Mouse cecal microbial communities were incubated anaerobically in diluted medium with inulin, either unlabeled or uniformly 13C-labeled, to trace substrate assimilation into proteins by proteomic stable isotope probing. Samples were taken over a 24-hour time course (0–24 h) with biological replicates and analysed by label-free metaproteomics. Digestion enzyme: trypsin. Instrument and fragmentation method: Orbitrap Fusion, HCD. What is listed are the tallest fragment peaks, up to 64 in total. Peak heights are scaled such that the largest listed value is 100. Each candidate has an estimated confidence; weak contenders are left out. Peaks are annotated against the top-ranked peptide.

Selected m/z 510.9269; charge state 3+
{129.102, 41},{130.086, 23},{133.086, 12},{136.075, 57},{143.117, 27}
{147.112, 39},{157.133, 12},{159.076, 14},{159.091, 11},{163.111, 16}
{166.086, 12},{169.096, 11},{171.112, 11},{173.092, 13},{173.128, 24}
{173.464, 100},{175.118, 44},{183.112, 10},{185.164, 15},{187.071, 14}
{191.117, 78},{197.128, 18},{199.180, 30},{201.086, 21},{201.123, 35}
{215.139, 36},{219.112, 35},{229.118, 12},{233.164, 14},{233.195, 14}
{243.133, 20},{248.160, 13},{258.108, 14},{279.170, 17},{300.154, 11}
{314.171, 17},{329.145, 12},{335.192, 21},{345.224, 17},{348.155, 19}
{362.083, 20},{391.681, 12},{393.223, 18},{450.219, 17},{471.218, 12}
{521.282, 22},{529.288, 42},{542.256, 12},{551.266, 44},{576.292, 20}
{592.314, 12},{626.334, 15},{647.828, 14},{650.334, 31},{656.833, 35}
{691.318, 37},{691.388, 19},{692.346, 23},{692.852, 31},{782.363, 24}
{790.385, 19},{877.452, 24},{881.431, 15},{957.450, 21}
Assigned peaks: 129.102 [y1-H2O] | 130.086 [y1-NH3] | 147.112 [y1] | 191.117 [a2] | 219.112 [b2] | 248.160 [y2] | 314.171 [int AEL] | 335.192 [y3] | 348.155 [b3] | 450.219 [y4] | 551.266 [y5] | 592.314 [y11(2+)] | 647.828 [y12-H2O(2+)] | 650.334 [y6] | 656.833 [y12(2+)] | 692.346 [y13(2+)] | 692.852 [y13(2+) M+1] | 782.363 [b7] | 881.431 [b8] | 957.450 [y9]
Putative IDs:
* FAELLGEVVTDSTK with a sodium ion in place of a proton (+21.982 Da) (unlocalised) - very likely, 90%
Observed mass: 1529.759 Da